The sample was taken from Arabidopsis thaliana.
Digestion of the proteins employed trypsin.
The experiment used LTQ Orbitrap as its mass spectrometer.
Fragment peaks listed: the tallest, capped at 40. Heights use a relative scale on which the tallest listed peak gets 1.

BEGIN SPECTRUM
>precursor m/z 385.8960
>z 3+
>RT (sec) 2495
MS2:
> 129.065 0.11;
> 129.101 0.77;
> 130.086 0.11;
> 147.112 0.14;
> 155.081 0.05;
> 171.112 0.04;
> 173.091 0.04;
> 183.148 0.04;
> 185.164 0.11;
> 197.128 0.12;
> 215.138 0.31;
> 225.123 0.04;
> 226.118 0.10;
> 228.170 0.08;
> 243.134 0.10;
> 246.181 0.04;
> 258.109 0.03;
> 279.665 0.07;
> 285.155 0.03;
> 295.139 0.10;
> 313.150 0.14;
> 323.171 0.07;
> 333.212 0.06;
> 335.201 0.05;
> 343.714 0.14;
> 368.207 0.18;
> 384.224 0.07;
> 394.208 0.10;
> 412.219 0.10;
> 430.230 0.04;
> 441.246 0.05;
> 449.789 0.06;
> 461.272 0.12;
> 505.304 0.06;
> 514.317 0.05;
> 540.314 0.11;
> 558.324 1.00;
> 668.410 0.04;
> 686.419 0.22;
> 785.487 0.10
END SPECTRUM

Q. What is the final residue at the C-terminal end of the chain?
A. Lysine, K.

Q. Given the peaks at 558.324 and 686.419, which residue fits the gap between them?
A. The spacing of 128.095 matches lysine (K), whose residue mass is 128.095.

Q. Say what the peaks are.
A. y1 (147.112), y2 (246.181), y3 (333.212), y5 (461.272), y6 (558.324), y6^2 (279.665), y7 (686.419), y7^2 (343.714), y8 (785.487), y9^2 (449.789), b2 (129.065), b3 (258.109), y1-H2O (129.101), y1-NH3 (130.086), y2-H2O (228.170), y6-H2O (540.314), y7-H2O (668.410), y7-NH3^2 (335.201), y10-H2O^2 (505.304), b8-NH3^2 (368.207), PG internal (155.081), EL-CO internal (215.138), EL-H2O internal (225.123), PGA internal (226.118), EL internal (243.134), PGAS internal (313.150), PGASV internal (412.219)

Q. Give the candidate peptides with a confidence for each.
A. GAELVKPGASVK (near certain)